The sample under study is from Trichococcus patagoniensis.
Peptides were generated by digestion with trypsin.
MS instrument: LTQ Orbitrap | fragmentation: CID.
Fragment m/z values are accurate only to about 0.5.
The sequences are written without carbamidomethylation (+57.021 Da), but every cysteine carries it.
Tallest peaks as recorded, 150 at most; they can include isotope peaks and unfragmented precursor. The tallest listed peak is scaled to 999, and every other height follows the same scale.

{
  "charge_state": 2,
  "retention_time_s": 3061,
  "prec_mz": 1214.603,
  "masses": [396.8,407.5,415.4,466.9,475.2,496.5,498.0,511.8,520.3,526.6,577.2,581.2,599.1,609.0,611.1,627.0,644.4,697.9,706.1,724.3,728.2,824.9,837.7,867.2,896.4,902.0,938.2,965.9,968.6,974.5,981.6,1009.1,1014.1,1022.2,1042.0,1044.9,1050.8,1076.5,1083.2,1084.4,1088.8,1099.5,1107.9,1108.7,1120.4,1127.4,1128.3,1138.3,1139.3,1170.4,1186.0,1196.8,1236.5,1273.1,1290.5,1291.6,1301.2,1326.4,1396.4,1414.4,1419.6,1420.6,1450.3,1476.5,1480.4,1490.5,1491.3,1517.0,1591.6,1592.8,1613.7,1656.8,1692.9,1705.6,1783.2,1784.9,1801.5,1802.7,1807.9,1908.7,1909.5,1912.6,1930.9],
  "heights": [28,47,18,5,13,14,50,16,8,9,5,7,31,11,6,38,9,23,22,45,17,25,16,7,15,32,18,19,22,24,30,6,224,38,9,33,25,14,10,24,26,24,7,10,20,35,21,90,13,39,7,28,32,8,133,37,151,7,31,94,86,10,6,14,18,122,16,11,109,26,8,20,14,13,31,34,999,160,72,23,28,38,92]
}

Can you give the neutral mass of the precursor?
Neutral mass = 2 × (m/z − 1.00728) = 2427.191 Da.

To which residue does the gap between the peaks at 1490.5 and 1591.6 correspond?
Measured gap 101.1 versus residue mass 101.0: a match to threonine (T).

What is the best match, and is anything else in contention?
{"VIDGLEPITAEYLDYDTLMEK": "99%"}

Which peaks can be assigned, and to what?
{"498.0": "b5", "599.1": "a6", "706.1": "b7-18", "724.3": "b7", "1014.1": "y8", "1050.8": "y18^2", "1099.5": "y19-18^2", "1127.4": "y9", "1128.3": "y9 iso1", "1138.3": "b11", "1139.3": "b11 iso1", "1290.5": "y10", "1291.6": "y10 iso1", "1301.2": "b12", "1396.4": "b13-18", "1414.4": "b13", "1419.6": "y11", "1420.6": "y11 iso1", "1490.5": "y12", "1491.3": "y12 iso1", "1591.6": "y13", "1592.8": "y13 iso1", "1784.9": "y15-17", "1801.5": "y15", "1802.7": "y15 iso1", "1807.9": "b16", "1908.7": "b17", "1912.6": "y16-18", "1930.9": "y16"}

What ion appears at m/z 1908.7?
It is b17 at m/z 1908.7: the first 17 residues (VIDGLEPITAEYLDYDT), charge 1+.

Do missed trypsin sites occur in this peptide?
Missed sites: 0.

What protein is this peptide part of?
Formate acetyltransferase (C8U37_10680, A0A2T5IM95), residues 450 to 470.